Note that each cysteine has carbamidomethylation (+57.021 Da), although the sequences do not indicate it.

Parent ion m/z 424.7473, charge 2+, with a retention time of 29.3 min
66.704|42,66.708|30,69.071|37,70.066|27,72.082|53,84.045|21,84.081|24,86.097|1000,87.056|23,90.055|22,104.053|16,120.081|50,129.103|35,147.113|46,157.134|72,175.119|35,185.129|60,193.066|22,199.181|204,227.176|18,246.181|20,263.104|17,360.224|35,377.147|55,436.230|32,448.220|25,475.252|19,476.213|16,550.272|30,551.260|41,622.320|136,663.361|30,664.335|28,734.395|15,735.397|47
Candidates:
1. IIFDNVK [99%]
Chemical formula: C40H65N9O11
Error: -0.4 ppm
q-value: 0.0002
Organism: Myxococcus xanthus
Order not shown by the fragments: none
Ion assignments: imm. L/I (86.10), a2+ (199.18), y5+ (622.32), internal-FDN (377.15), imm. V (72.08), imm. F (120.08), y6+ (735.40), y1+ (147.11), y1-H2O+ (129.10), y3+ (360.22), imm. K-NH3 (84.08), imm. N (87.06), y2+ (246.18), y4+ (475.25), b2+ (227.18), internal-FD (263.10), internal-FDNV (476.21)

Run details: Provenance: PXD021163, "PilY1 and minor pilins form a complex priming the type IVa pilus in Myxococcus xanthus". Material from Myxococcus xanthus DK 1622 was analysed. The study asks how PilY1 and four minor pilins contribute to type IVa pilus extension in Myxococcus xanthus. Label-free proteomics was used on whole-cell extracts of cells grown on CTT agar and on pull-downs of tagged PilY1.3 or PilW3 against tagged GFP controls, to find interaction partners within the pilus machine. Sample details: strain: DK1622 derivative. Proteolysis was carried out with trypsin. Run on Q Exactive.